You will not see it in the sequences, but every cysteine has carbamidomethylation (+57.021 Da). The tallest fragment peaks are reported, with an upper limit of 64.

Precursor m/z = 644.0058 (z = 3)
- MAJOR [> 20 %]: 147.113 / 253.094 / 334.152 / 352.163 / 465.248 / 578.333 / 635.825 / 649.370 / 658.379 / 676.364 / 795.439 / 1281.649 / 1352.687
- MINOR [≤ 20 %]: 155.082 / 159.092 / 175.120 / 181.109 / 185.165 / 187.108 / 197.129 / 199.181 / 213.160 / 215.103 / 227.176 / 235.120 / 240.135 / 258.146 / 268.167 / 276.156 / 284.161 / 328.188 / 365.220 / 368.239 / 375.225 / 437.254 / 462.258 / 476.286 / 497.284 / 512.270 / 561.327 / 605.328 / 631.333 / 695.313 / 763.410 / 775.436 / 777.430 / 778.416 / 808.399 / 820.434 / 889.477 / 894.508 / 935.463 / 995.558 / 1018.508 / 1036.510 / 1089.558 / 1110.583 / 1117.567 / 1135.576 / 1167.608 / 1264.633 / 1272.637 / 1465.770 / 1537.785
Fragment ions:
  147.113 y1 +K
  276.156 y2 +E
  375.225 y3 +V
  462.258 y4 +S
  561.327 y5 +V
  658.379 y6 +P
  795.439 y7 +H
  894.508 y8 +V
  995.558 y9 +T
  1110.583 y10 +D
  1167.608 y11 +G
  1281.649 y12 +N
  1352.687 y13 +A
  1465.770 y14 +L
  253.094 b2 +HD
  352.163 b3 +V
  465.248 b4 +I
  578.333 b5 +L
  649.370 b6 +A
  763.410 b7 +N
  820.434 b8 +G
  935.463 b9 +D
  1036.510 b10 +T
  1135.576 b11 +V
  1272.637 b12 +H
  258.146 y2-H2O
  777.430 y7-H2O
  778.416 y7-NH3
  1264.633 y12-NH3
  334.152 b3-H2O
  1018.508 b10-H2O
  1117.567 b11-H2O
  1537.785 b15-H2O
  437.254 a4
  185.165 internal-VI-CO
  187.108 internal-VS
  197.129 internal-PV
  199.181 internal-IL-CO
  213.160 internal-VI
  215.103 internal-DV
  227.176 internal-IL
  235.120 internal-HP
  284.161 internal-PVS
  328.188 internal-DVI
  512.270 internal-PVSVE
Proposed peptide: HDVILANGDTVHPVSVEK
P(correct): 99%
Could also be: none
Chemical formula: C84H136N24O28; Bond coverage: 16 of 17; Protein: Bifunctional IPC transferase and DIPP synthase (spsI2, A0ABY3YVY7); Residues: 102-119; Organism: Streptomyces rimosus

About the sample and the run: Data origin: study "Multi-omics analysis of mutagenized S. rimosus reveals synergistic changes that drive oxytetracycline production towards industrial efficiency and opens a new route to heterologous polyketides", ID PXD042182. Source organism: Streptomyces rimosus subsp. rimosus. The sample: material: cells. The protein sample was treated with trypsin for digestion. Note that the instrument was Q Exactive HF. Note that fragments of known charge are reported as if singly charged.